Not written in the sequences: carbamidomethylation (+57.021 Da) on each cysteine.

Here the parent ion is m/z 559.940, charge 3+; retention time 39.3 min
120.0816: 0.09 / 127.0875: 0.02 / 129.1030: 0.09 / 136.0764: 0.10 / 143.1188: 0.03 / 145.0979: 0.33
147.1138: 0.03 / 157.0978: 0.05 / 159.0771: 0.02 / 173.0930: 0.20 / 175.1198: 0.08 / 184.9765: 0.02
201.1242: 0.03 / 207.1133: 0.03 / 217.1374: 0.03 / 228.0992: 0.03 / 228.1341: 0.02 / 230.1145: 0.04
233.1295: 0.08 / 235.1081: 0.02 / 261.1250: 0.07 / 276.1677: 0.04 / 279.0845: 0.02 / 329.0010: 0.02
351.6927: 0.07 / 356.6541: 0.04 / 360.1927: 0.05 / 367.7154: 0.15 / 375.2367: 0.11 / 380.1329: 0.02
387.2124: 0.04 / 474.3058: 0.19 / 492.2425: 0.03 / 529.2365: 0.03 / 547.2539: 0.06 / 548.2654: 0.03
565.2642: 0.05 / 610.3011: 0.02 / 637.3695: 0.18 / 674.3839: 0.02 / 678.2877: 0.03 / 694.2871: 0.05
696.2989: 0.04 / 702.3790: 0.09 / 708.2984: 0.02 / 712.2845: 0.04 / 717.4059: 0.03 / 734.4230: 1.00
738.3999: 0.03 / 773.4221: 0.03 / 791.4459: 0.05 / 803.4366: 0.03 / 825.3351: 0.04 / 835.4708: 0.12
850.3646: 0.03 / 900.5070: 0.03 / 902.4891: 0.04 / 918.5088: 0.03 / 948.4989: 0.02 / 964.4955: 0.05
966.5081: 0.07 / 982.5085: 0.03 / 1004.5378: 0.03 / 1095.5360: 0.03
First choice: TAGTSFM(ox)MTPYVVTR
Est. probability: 80%
Other candidates: TAGTSFMM(ox)TPYVVTR (confidence 20%)
The peaks do not settle the modification site.
Assignments, assuming the first:
734.42: y6
145.10: a2
173.09: b2
474.31: y4
637.37: y5
367.72: y6 2+
835.47: y7
375.24: y3
136.08: immonium Y
120.08: immonium F
233.13: int. PY-CO
175.12: y1
966.51: y8
261.13: int. PY
547.25: b6-H2O
565.26: b6
360.19: int. PYV
694.29: b7-H2O
230.11: b3
276.17: y2
825.34: b8-H2O
207.11: int. SF-CO
201.12: int. VT
1095.54: y9-H2O
279.08: int. M(ox)M
380.13: int. M(ox)MT
235.11: int. SF
159.08: int. GT
948.50: y8-H2O

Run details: Taxon: Homo sapiens. The sample was digested using trypsin. Tandem mass spectra were obtained by HCD.